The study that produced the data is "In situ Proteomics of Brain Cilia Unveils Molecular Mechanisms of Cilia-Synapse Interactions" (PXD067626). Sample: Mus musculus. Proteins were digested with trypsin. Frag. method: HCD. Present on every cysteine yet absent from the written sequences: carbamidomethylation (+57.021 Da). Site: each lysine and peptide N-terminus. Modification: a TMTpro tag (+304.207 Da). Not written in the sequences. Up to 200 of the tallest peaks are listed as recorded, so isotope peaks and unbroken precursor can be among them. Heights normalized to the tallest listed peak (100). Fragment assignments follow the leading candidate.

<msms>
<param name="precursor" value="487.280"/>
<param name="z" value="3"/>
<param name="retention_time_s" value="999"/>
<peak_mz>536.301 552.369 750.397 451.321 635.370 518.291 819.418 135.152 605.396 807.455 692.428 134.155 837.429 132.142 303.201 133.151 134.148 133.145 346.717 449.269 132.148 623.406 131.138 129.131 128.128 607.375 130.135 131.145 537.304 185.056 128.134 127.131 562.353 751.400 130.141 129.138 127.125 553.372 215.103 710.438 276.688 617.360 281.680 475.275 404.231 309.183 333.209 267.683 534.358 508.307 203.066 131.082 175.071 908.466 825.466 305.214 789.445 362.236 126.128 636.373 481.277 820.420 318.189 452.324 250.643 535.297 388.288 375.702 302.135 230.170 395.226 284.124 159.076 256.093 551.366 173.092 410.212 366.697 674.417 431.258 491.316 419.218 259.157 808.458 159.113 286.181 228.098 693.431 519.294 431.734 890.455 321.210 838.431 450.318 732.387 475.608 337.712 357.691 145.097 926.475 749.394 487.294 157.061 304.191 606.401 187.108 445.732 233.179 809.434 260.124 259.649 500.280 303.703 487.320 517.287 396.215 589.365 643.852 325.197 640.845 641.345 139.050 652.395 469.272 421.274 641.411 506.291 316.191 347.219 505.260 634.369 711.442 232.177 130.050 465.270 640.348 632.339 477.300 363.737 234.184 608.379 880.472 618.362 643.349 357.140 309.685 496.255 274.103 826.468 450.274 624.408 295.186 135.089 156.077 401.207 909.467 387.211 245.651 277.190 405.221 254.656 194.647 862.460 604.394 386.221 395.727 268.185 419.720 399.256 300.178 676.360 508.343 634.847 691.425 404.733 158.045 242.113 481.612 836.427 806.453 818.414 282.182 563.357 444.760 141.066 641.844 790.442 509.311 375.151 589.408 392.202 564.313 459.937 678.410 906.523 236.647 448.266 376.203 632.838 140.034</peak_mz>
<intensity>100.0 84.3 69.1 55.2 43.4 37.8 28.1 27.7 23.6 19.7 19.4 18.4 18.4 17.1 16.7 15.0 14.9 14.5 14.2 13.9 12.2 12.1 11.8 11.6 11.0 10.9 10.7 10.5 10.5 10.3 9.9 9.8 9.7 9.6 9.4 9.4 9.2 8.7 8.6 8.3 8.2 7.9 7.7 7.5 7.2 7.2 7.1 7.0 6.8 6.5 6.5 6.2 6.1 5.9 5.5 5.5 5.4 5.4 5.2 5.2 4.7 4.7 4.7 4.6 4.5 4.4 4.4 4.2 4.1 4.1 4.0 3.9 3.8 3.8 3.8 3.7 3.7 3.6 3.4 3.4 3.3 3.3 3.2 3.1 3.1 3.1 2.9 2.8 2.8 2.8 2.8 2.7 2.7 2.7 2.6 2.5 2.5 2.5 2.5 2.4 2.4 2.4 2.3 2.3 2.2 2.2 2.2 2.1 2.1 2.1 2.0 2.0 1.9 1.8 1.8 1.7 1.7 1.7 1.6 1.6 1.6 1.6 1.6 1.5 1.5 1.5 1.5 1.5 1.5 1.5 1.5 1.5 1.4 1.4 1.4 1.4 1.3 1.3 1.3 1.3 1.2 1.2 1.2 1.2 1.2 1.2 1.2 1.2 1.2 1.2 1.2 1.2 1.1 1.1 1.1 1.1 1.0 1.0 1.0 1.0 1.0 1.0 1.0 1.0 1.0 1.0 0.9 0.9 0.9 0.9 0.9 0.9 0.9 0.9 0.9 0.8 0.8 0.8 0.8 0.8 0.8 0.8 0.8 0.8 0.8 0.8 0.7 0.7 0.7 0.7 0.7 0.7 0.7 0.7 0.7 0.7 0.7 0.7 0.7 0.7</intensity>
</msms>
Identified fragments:
  451.32 y1 +K
  552.37 y2 +T
  276.69 y2++
  623.41 y3 +A
  710.44 y4 +S
  825.47 y5 +D
  506.29 y7++ +SV
  362.24 b1 +G
  449.27 b2 +S
  536.30 b3 +S
  635.37 b4 +V
  750.40 b5 +D
  837.43 b6 +S
  908.47 b7 +A
  534.36 y2-H2O
  267.68 y2-H2O++
  605.40 y3-H2O
  303.20 y3-H2O++
  692.43 y4-H2O
  346.72 y4-H2O++
  807.46 y5-H2O
  404.23 y5-H2O++
  906.52 y6-H2O
  431.26 b2-H2O
  518.29 b3-H2O
  617.36 b4-H2O
  732.39 b5-H2O
  819.42 b6-H2O
  890.46 b7-H2O
  421.27 a2
  508.31 a3
  607.38 a4
  809.43 a6
  880.47 a7
  481.28 p-H2O+++
  131.08 internal-SA-CO
  141.07 internal-SA-H2O
  145.10 internal-AT-CO
  157.06 internal-SS-H2O
  159.08 internal-SA
  159.11 internal-SV-CO
  173.09 internal-AT
  175.07 internal-SS
  185.06 internal-DS-H2O
  187.11 internal-SV
  203.07 internal-DS
  215.10 internal-VD
  242.11 internal-SAT-H2O
  256.09 internal-DSA-H2O
  260.12 internal-SAT
  274.10 internal-DSA
  284.12 internal-SVD-H2O
  302.14 internal-SVD
  375.15 internal-DSAT
  305.21 cleaved tag
  126.13 reporter
  127.13 reporter
  127.13 reporter
  128.13 reporter
  128.13 reporter
  129.13 reporter
  129.14 reporter
  130.14 reporter
  130.14 reporter
  131.14 reporter
  131.15 reporter
  132.14 reporter
  132.15 reporter
  133.15 reporter
  133.15 reporter
  134.15 reporter
  134.16 reporter
  135.15 reporter
  268.19 y2-H2O++ M+1
  277.19 y2++ M+1
  303.70 y3-H2O++ M+1
  347.22 y4-H2O++ M+1
  404.73 y5-H2O++ M+1
  450.27 b2 M+1
  452.32 y1 M+1
  481.61 p-H2O+++ M+1
  509.31 a3 M+1
  519.29 b3-H2O M+1
  537.30 b3 M+1
  553.37 y2 M+1
  606.40 y3-H2O M+1
  608.38 a4 M+1
  618.36 b4-H2O M+1
  624.41 y3 M+1
  636.37 b4 M+1
  693.43 y4-H2O M+1
  711.44 y4 M+1
  751.40 b5 M+1
  808.46 y5-H2O M+1
  820.42 b6-H2O M+1
  826.47 y5 M+1
  838.43 b6 M+1
  909.47 b7 M+1
Call: GSSVDSATK
Assignment confidence: 0.99
Backbone bonds with an ion: 8 of 8
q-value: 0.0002
Taxon: Mus musculus
Residues the ladder does not order: none